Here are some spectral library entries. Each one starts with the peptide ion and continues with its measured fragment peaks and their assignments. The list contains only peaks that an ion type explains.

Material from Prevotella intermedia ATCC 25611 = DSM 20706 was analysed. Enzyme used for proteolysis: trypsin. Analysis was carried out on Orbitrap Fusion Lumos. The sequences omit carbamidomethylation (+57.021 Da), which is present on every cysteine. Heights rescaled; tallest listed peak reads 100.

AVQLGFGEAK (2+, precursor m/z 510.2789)
84.04 10 immonium E-H2O
84.08 10 immonium K-NH3
86.10 17 immonium L/I
101.07 48 immonium Q
120.08 29 immonium F
129.10 16 y1-H2O
130.09 8 y1-NH3
143.12 100 a2
147.11 15 y1
159.08 4 int GE-CO
171.11 46 b2
187.07 5 int GE
200.14 6 y2-H2O
218.15 31 y2
228.13 9 int VQ
262.12 4 int GFG
299.17 40 b3
329.18 5 y3-H2O
347.19 5 y3
391.16 5 int GFGE
404.21 29 y4
412.26 4 b4
416.22 52 y8-H2O^2+
425.23 4 y8^2+
551.28 19 y5
608.30 78 y6
721.39 60 y7
831.44 8 y8-H2O
832.42 40 y8-NH3
849.45 31 y8
Certainty: 0.99